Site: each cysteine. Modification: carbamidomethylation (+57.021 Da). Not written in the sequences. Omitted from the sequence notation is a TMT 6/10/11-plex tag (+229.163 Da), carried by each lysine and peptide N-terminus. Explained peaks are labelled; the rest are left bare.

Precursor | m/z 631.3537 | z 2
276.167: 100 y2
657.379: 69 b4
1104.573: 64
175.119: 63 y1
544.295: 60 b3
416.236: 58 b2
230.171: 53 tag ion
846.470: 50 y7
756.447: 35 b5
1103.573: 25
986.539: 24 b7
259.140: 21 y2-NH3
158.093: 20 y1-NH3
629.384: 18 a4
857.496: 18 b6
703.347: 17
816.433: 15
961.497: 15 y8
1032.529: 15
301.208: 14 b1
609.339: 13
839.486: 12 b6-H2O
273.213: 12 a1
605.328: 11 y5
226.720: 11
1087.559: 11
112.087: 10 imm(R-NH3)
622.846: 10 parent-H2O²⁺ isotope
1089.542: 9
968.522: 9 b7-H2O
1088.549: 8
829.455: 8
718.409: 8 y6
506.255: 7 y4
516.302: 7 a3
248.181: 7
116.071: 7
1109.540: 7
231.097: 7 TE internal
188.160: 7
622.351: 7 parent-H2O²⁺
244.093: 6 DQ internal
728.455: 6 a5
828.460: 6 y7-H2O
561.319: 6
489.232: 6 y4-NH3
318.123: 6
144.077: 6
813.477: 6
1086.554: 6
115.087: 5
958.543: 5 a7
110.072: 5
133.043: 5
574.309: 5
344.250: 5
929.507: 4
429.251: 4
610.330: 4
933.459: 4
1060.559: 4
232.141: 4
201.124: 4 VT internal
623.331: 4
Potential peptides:
1) ADQIVTETR (confidence 90%)
Modified residues: only the fixed ones
Elemental formula: C50[13C]4H93N14[15N]O19
Error: +4.1 ppm
Matched intensity: 71%
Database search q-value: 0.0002
Protein's organism: Arabidopsis thaliana
Stretches of unproven order: none
Looks chimeric with: TNEELICR, charge 2, m/z 632.33; its peaks: 561.32 y4, 574.31 b3, 703.35 b4, 816.43 b5, 929.51 b6, 933.46 y7, 1089.54 b7

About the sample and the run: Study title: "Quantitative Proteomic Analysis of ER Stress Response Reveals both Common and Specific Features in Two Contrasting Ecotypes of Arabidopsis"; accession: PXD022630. Species: Arabidopsis thaliana. Sample conditions: material: whole seedlings. Cleavage enzyme: trypsin. The measurements used Q Exactive as the mass spectrometer and HCD for fragmentation.